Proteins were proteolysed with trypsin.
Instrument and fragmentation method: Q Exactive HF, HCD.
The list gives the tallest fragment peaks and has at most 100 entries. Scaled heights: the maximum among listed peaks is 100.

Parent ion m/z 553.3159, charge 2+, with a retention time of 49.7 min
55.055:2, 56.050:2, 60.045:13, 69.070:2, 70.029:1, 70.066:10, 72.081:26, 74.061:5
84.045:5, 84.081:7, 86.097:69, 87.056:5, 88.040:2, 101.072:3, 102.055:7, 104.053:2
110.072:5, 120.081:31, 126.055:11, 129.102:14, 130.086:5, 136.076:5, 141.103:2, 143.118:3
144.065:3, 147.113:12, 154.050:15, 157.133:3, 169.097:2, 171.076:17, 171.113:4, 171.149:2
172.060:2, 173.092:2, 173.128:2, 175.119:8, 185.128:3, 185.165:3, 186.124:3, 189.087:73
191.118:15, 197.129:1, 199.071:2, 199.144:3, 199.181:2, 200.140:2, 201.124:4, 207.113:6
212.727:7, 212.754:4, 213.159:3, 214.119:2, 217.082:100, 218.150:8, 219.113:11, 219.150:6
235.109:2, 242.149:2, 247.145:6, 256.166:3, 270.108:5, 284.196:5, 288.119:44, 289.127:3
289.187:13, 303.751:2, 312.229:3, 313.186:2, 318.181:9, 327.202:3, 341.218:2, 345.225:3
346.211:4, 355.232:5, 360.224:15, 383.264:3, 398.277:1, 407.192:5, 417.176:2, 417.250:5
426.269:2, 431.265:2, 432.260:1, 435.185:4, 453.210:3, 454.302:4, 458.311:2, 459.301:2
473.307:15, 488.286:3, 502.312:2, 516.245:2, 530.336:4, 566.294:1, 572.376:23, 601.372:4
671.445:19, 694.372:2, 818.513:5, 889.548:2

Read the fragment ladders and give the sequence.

Given a precursor m/z of 553.3159 and a charge of 2+, the neutral mass equals 1104.617 Da.

The y series goes from the C-terminus, and its starting value is water plus a proton (19.018):
y1 147.113: +128.095 = K
y2 218.150: +71.037 = A
y3 289.187: +71.037 = A
y4 360.224: +71.037 = A
y5 473.307: +113.083 = L/I
y6 572.376: +99.069 = V
y7 671.445: +99.069 = V
y8 818.513: +147.068 = F
y9 889.548: +71.035 = A
Between the last y ion and the whole peptide (MH+): 216.08 = a gap that may be C + L/I, or D + T, or E + S (this step gives no order)

b series (read from the N-terminus; start 1.007, a proton):
b2 217.082: +216.075 = a gap that may be C + L/I, or D + T, or E + S (this step gives no order)
b3 288.119: +71.037 = A
b4 435.185: +147.066 = F

Sequence with mass gaps: {216.075}AFVVLAAAK. L is written for L/I.

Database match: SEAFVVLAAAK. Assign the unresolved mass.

216.075 Da is SE, whose residues add up to 216.075.
Peptide mass: 1104.618 Da (calculated).

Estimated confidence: almost certain
Explained peaks:
| m/z | ion |
|---|---|
| 217.082 | b2 |
| 189.087 | a2 |
| 86.097 | immonium L/I |
| 288.119 | b3 |
| 120.081 | immonium F |
| 72.081 | immonium V |
| 572.376 | y6 |
| 671.445 | y7 |
| 473.307 | y5 |
| 360.224 | y4 |
| 191.118 | AF-CO internal |
| 129.102 | y1-H2O |
| 60.045 | a1 |
| 289.187 | y3 |
| 147.113 | y1 |
| 219.113 | AF internal |
| 318.181 | AFV internal |
| 218.150 | y2 |
| 84.081 | immonium K-NH3 |
| 102.055 | immonium E |
| 219.150 | FV-CO internal |
| 247.145 | FV internal |
| 355.232 | VLAA internal |
| 270.108 | b3-H2O |
| 84.045 | immonium E-H2O |
| 284.196 | VLA internal |
| 818.513 | y8 |
| 407.192 | a4 |
| 130.086 | y1-NH3 |
| 417.250 | AFVV internal |
| 435.185 | b4 |
| 346.211 | FVV internal |
| 201.124 | y2-NH3 |
| 383.264 | VVLA internal |
| 256.166 | LAA internal |
| 185.128 | LA internal |
| 312.229 | VVL internal |
| 327.202 | LAAA internal |
| 157.133 | LA-CO internal |
| 185.165 | VL-CO internal |
| 199.144 | VV internal |
| 213.159 | VL internal |
| 199.071 | b2-H2O |
| 889.548 | y9 |
| 417.176 | b4-H2O |
| 214.119 | AAA internal |
| 200.140 | y2-H2O |
| 171.149 | VV-CO internal |
| 516.245 | b5-H2O |